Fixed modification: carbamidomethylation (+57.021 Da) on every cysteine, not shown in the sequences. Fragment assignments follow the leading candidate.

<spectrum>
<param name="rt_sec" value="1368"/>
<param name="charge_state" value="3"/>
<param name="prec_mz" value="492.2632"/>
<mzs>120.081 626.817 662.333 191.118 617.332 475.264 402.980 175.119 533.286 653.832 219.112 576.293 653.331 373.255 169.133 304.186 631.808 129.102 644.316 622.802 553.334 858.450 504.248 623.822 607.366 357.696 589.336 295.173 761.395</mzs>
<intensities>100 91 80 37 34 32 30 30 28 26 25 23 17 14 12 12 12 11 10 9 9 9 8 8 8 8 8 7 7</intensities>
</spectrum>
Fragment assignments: [(175.119, "y1"), (357.696, "b6^2"), (373.255, "y3"), (504.248, "b4"), (533.286, "y4"), (553.334, "b5-CH4SO"), (589.336, "a5"), (617.332, "b5"), (644.316, "y5-H2O"), (662.333, "y5"), (761.395, "y6"), (858.450, "y7")]
Putative IDs:
- KLDM(+15.99)IPVECVVR (very strong, 99%)
Modifications: oxidation on M4
Formula: C63H111N17O19S2
Calculated monoisotopic mass: 1473.7684 Da
Share of listed intensity explained: 35%
Backbone bonds with an ion: 7 of 11
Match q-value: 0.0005
Neutral mass: 1473.768 Da

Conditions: The peptides come from proteins digested with trypsin. Spectra were acquired on Orbitrap Astral.